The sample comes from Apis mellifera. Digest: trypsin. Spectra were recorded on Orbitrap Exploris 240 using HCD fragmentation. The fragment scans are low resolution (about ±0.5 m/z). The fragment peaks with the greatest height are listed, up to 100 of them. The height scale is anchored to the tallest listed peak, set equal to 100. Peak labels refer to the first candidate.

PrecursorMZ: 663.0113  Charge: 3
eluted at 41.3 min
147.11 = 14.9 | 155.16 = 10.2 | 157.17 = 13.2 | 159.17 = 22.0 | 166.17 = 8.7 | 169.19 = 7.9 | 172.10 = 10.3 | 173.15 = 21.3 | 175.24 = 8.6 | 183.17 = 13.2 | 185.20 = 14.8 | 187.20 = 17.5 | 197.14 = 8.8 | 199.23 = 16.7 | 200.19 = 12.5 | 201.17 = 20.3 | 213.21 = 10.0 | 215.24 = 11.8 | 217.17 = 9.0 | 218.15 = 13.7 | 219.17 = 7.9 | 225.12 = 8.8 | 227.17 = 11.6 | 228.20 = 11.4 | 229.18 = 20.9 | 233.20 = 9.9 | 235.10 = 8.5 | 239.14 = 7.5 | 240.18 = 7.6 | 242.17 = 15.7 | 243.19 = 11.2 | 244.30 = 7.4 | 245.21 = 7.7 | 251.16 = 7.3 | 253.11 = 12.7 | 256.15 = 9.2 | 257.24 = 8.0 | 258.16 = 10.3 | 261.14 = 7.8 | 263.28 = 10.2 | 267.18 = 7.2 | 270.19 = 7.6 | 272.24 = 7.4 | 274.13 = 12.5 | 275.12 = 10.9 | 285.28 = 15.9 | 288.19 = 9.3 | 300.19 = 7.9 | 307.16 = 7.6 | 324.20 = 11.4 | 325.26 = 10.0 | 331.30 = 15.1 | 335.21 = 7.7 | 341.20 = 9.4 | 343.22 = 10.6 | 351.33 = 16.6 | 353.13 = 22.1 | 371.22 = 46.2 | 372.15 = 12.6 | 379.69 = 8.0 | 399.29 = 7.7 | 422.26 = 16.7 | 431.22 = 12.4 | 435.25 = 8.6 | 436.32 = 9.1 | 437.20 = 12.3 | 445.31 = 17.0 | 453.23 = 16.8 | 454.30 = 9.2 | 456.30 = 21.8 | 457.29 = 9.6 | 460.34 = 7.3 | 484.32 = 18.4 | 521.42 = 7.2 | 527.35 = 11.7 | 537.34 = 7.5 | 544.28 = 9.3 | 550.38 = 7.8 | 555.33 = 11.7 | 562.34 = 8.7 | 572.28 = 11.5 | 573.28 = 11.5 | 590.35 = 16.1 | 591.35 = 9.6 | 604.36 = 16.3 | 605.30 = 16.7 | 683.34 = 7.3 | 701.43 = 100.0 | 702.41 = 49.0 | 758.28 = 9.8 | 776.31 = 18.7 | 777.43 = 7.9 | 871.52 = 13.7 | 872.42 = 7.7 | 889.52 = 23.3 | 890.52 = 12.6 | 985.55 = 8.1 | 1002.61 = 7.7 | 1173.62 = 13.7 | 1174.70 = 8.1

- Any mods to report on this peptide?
  None.

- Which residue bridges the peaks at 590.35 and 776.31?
  Observed 185.96, residue mass 186.08, matched to tryptophan (W).

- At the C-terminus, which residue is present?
  K, that is, lysine.

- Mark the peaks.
  y7: 701.43
y7 isotope: 702.41
b6: 889.52
imm. W: 159.17
y2-NH3: 201.17
b5: 776.31
b6++: 445.31
b3: 453.23
y6: 604.36
b4: 590.35
y3: 331.30
y1: 147.11
b9: 1173.62
y2: 218.15
b6 isotope: 890.52
b3++: 227.17
b4-H2O: 572.28
a2: 288.19
a4: 562.34
y3++: 166.17
b3-H2O: 435.25
y10: 985.55
b9 isotope: 1174.70
b5 isotope: 777.43
b7: 1002.61
y4: 460.34
b8-H2O++: 521.42

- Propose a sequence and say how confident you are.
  {"EWHHWLIGNIPGSEIAK": "99%"}

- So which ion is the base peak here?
  m/z 701.43 = y7; the last 7 residues (PGSEIAK), charge 1+.

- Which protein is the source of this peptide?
  Protein D2 isoform X1 (408516, A0A7M7IWK8), residues 110 to 126.

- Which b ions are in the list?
  b3, b4, b5, b6, b7 and b9.